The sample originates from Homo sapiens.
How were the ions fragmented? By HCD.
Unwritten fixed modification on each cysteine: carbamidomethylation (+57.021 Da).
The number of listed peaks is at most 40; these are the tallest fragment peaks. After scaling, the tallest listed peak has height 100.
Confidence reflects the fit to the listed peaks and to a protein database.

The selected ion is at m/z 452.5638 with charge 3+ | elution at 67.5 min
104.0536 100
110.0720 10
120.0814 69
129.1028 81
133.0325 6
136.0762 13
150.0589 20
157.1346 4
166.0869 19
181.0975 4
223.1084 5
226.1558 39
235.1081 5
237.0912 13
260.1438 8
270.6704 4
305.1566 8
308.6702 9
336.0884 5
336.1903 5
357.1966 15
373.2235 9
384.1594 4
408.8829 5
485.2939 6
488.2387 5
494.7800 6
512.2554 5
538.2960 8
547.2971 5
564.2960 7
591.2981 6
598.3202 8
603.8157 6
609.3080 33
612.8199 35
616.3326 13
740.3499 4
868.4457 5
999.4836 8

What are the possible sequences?
  MPKMKMPKFSM | 99%

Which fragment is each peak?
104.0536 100 immonium M
110.0720 10 unknown
120.0814 69 immonium F
129.1028 81 unknown
133.0325 6 unknown
136.0762 13 unknown
150.0589 20 y1
157.1346 4 unknown
166.0869 19 unknown
181.0975 4 unknown
223.1084 5 unknown
226.1558 39 int(PK)
235.1081 5 int(FS)
237.0912 13 y2
260.1438 8 int(KM)
270.6704 4 unknown
305.1566 8 y5++
308.6702 9 b5++
336.0884 5 unknown
336.1903 5 unknown
357.1966 15 b3
373.2235 9 int(PKF)
384.1594 4 y3
408.8829 5 y10+++
485.2939 6 int(PKMK)
488.2387 5 b4
494.7800 6 unknown
512.2554 5 y4
538.2960 8 unknown
547.2971 5 unknown
564.2960 7 y9++
591.2981 6 y5-H2O
598.3202 8 b5-H2O
603.8157 6 b10++
609.3080 33 y5
612.8199 35 y10++
616.3326 13 b5
740.3499 4 y6
868.4457 5 y7
999.4836 8 y8